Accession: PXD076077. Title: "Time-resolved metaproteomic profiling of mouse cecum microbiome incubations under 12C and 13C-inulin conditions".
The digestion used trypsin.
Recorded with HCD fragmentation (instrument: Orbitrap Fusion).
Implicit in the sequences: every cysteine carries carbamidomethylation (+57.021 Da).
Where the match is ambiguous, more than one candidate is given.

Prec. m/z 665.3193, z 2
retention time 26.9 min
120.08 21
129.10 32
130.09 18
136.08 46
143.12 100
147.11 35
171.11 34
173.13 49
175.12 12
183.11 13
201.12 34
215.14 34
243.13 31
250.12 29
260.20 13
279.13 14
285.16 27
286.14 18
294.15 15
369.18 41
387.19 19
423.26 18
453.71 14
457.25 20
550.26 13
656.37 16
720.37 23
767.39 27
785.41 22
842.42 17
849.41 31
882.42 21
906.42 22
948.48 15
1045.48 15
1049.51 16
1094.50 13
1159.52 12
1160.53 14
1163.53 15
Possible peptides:
  AVNYDSQEYLK, 0.99
Calculated monoisotopic mass: 1328.6248 Da | Matched intensity: 42% | Bond coverage: 7 of 10 | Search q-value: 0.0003 | Measured neutral mass: 1328.624 Da | Order taken from the database: A1-V2, S6-E8
Peaks accounted for: a2 143.12 | imm. Y 136.08 | y1 147.11 | b2 171.11 | y1-H2O 129.10 | b3 285.16 | y6 767.39 | y7 882.42 | y3 423.26 | y1-NH3 130.09 | y8 1045.48 | y9 isotope 1160.53 | y2 260.20 | y9 1159.52